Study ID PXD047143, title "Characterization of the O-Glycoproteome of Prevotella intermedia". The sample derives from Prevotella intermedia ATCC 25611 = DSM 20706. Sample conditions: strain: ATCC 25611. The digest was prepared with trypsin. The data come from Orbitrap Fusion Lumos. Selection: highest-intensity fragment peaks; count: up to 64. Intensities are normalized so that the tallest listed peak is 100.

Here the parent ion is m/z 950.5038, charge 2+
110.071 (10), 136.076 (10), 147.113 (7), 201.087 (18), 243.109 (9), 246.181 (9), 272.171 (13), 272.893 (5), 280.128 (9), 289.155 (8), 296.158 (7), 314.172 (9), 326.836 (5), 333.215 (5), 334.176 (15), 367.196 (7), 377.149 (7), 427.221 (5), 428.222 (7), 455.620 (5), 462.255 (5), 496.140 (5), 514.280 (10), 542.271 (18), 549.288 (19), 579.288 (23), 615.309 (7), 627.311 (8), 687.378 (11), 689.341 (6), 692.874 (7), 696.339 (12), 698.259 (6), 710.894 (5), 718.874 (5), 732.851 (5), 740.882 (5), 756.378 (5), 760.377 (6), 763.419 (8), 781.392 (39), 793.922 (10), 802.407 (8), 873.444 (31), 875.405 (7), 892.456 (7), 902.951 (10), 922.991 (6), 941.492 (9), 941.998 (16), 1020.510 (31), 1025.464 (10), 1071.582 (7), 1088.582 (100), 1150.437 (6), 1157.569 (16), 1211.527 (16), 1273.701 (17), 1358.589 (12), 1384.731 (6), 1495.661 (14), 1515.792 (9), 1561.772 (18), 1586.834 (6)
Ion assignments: y1+ +K at 147.113 | y2+ +V at 246.181 | y3+ +S at 333.215 | y4+ +E at 462.255 | y5+ +S at 549.288 | y7+ +TI at 763.419 | y8+ +E at 892.456 | y10+ +PV at 1088.582 | y11+ +K[Carbamidomethyl] at 1273.701 | y13+ +NQ at 1515.792 | y14+ +A at 1586.834 | y14++ at 793.922 | b2+ +EA at 201.087 | b3+ +L at 314.172 | b6+ +ANQ at 627.311 | y12-NH3+ at 1384.731 | y12-NH3++ at 692.874 | b3-H2O+ at 296.158 | b4-H2O+ at 367.196 | precursor-H2O++ at 941.492 | precursor-NH3++ at 941.998 | internal PVET at 427.221 | internal NQK[Carbamidomethyl] at 428.222
Matches:
* EALANQK[Carbamidomethyl]PVETISESVK: 90%
Molecular formula: C81H138N22O30 | Calculated mass: 1898.9949 Da | Precursor mass error: -1.0 ppm | Intensity explained: 40% | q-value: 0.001 | Observed mass: 1898.993 Da | Stretches of unproven order: E1-A2, N5-Q6, P8-V9, T11-I12